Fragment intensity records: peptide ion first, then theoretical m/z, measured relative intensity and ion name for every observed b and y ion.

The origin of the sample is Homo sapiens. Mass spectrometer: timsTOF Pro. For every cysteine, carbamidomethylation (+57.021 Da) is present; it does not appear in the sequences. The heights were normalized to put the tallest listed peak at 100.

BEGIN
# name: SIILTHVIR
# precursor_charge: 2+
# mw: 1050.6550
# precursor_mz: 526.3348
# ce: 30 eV
#Mass	relative abundance	assignment
738.462	100	y6
851.546	98	y7
625.378	90	y5
665.398	83	b6
524.330	52	y4
END

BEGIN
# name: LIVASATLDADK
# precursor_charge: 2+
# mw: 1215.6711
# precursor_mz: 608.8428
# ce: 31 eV
#Mass	relative abundance	assignment
733.373	100	y7
227.175	94	b2
662.336	94	y6
561.288	92	y5
397.281	73	b4
END

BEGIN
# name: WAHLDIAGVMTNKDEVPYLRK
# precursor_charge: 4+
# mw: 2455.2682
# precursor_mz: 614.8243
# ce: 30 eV
#Mass	relative abundance	assignment
676.414	100	y5
338.711	83	y5^2+
579.361	65	y4
963.505	63	b9
860.956	49	y15^2+
825.438	38	y14^2+
312.150	27	b5^2+
1031.554	24	y18^2+
736.378	21	b6
864.436	21	b8
416.298	10	y3
END

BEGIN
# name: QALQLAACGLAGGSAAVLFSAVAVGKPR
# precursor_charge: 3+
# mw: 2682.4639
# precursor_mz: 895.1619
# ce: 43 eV
#Mass	relative abundance	assignment
914.526	100	y20^2+
627.394	81	y6
696.404	69	b7
886.015	65	y19^2+
765.444	63	y16^2+
554.330	58	b5
441.246	55	b4
793.954	52	y17^2+
994.541	48	y21^2+
1030.059	46	y22^2+
1026.540	42	b10
313.187	40	b3
913.456	38	b9
622.380	37	y12^2+
884.531	37	y9
726.462	36	y7
1097.577	32	b11
797.499	27	y8
829.473	26	y18^2+
1186.149	26	y25^2+
1243.752	25	y12
1586.901	23	y17
1031.600	20	y10
1144.684	19	y11
1065.578	18	y23^2+
457.288	17	y4
556.357	16	y5
572.846	16	y11^2+
1122.120	16	y24^2+
442.769	7	y9^2+
625.367	7	b6
1298.652	7	b14
1314.789	7	y13
1529.880	7	y16
1657.938	7	y18
END

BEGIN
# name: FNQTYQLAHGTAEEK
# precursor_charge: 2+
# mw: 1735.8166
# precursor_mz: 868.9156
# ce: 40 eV
#Mass	relative abundance	assignment
771.363	100	y7
895.431	70	b7
966.468	65	b8
1103.527	60	b9
1083.543	58	y10
476.235	53	y4
1347.654	52	y12
390.177	51	b3
405.198	48	y3
276.155	46	y2
1475.713	46	y13
1332.633	45	b12
782.347	42	b6
491.225	33	b4
842.400	28	y8
1590.718	28	b14
634.304	25	y6
1246.606	25	y11
262.119	24	b2
1461.676	17	b13
955.484	13	y9
1160.548	12	b10
577.283	11	y5
654.288	11	b5
END

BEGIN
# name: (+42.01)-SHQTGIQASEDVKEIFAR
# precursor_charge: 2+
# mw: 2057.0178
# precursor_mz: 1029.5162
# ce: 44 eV
#Mass	relative abundance	assignment
395.167	100	b3
506.309	75	y4
865.416	64	b8
1081.491	44	b10
496.215	29	b4
1663.865	29	y15
1392.712	23	y12
1193.616	13	y10
END

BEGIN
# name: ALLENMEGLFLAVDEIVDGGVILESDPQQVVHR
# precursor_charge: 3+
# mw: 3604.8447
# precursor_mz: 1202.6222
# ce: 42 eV
#Mass	relative abundance	assignment
1152.595	100	y21^2+
312.178	82	y2
541.298	82	b5
1118.555	82	b10
981.026	78	y18^2+
1188.114	66	y22^2+
1403.243	49	y26^2+
1244.656	47	y23^2+
672.339	44	b6
710.881	44	y12^2+
874.950	44	y16^2+
971.487	37	b9
1307.670	35	y11
1516.772	35	b14
1401.745	34	b13
1318.190	25	y24^2+
427.255	24	b4
1302.676	23	b12
1467.764	23	y27^2+
1065.544	15	y9
654.339	14	y11^2+
1533.284	11	y28^2+
END

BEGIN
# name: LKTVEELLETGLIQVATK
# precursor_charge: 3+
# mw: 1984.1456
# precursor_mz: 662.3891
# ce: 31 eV
#Mass	relative abundance	assignment
659.409	100	y6
530.306	81	y10^2+
930.562	56	y9
813.472	51	b7
465.785	50	y9^2+
1172.688	31	y11
700.388	30	b6
546.325	29	y5
829.514	27	y8
1055.598	23	b9
END

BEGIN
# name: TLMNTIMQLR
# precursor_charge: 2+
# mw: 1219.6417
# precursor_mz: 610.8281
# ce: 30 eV
#Mass	relative abundance	assignment
875.477	100	y7
660.386	84	y5
346.180	74	b3
561.270	55	b5
288.203	48	y2
761.434	48	y6
1006.517	45	y8
547.302	14	y4
END

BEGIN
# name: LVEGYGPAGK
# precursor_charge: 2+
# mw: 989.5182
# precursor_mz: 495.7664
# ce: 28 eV
#Mass	relative abundance	assignment
778.373	100	y8
204.134	72	y2
877.441	58	y9
342.202	53	b3
649.330	30	y7
END

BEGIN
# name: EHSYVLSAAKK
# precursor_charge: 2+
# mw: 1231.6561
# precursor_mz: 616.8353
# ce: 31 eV
#Mass	relative abundance	assignment
504.314	100	y5
958.463	75	b9
966.562	74	y9
267.109	71	b2
816.389	67	b7
617.398	47	y6
887.426	36	b8
716.466	32	y7
879.530	32	y8
354.141	14	b3
616.273	12	b5
END

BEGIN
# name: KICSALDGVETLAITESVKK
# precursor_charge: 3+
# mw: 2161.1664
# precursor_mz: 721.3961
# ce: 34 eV
#Mass	relative abundance	assignment
609.851	100	y11^2+
275.208	97	y2
745.409	89	y14^2+
875.520	73	y8
545.329	67	y10^2+
1174.577	61	b11
691.398	60	y6
944.487	60	b9
988.604	60	y9
423.213	39	b8^2+
845.419	27	b8
461.308	14	y4
804.483	13	y7
END

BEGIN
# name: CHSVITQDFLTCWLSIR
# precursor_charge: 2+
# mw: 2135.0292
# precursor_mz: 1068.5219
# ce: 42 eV
#Mass	relative abundance	assignment
1652.846	100	y13
826.388	67	b7
1539.762	57	y12
674.398	43	y5
698.329	43	b6
385.129	40	b3
941.415	40	b8
1438.715	38	y11
597.281	34	b5
1302.615	33	b11
375.235	19	y3
END

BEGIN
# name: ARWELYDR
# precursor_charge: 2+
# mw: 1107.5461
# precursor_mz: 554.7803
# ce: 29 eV
#Mass	relative abundance	assignment
934.442	100	b7
881.415	91	y6
543.267	61	b4
453.209	57	y3
566.293	51	y4
819.415	48	b6
695.336	42	y5
656.352	30	b5
END